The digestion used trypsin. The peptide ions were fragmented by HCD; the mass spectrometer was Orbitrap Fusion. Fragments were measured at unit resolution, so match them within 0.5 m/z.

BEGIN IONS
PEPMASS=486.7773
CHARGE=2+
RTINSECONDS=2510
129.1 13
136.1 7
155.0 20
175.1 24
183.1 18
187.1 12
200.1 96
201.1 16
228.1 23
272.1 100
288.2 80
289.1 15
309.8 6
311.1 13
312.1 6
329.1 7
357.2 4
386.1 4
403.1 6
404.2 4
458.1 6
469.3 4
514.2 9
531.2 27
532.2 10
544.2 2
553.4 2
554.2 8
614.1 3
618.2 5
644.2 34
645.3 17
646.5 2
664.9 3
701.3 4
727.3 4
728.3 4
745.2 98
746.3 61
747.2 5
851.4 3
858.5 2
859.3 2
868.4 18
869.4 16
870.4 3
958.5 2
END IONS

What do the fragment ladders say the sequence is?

The precursor at m/z 486.7773 with charge 2+ has a neutral mass of 971.540 Da.

y ions: C-terminus first, starting mass water plus a proton (19.018):
y1 175.1: +156.1 = R
y2 288.2: +113.1 = L/I
y3 403.1: +114.9 = D
y4 531.2: +128.1 = K/Q
y5 644.2: +113.0 = L/I
y6 745.2: +101.0 = T
y7 858.5: +113.3 = L/I
What is left from the last y ion to MH+: 114.0 = N

b ions read from the N-terminal end; the starting point is a proton (1.007):
b2 228.1: +227.1 = a gap, perhaps A + R, or K/Q + V, or L/I + N
b3 329.1: +101.0 = T

NLTIQDIR, calculated mass 971.540 Da, is the peptide that was matched. These steps cannot tell L from I or K from Q.

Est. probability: 0.99
Ion assignments: y1 (175.1) | y2 (288.2) | y3 (403.1) | y4 (531.2) | y5 (644.2) | y6 (745.2) | y7 (858.5) | b2 (228.1) | b3 (329.1) | y3-17 (386.1) | y4-17 (514.2) | y6-18 (727.3) | y6-17 (728.3) | b3-18 (311.1) | b5-17 (553.4) | a2 (200.1) | y4 M+1 (532.2) | y5 M+1 (645.3) | y6 M+1 (746.3)